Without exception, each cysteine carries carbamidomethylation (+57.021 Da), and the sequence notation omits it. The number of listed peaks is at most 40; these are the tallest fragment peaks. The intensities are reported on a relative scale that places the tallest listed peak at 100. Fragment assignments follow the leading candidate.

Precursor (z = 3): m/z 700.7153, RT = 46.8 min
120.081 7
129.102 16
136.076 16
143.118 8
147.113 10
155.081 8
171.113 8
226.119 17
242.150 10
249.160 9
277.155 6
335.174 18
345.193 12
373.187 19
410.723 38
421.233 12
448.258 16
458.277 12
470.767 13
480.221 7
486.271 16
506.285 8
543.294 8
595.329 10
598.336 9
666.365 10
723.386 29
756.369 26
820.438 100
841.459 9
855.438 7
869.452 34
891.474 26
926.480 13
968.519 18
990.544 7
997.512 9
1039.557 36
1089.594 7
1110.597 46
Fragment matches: 147.11 y1 | 335.17 y3 | 448.26 y4 | 595.33 y5 | 666.37 y6 | 723.39 y7 | 820.44 y8 | 410.72 y8²⁺ | 891.47 y9 | 990.54 y10 | 277.16 b2 | 756.37 b6 | 869.45 b7 | 968.52 b8 | 1039.56 b9 | 1110.60 b10 | 129.10 y1-H2O | 249.16 a2 | 841.46 a7 | 143.12 internal VA-CO | 155.08 internal PG | 171.11 internal VA | 226.12 internal APG | 242.15 internal VAA | 373.19 internal PGAF | 480.22 internal LDHN | 486.27 internal PGAFL | 543.29 internal PGAFLG | 120.08 imm(F) | 136.08 imm(Y)
Proposed peptide: LYLDHNLVAAVAPGAFLGMK
How sure: 0.99
Runners-up: -
Precursor mass error: +0.1 ppm | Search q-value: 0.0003 | Precursor neutral mass: 2099.124 Da

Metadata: Digested with trypsin. The experiment used Q Exactive as its mass spectrometer.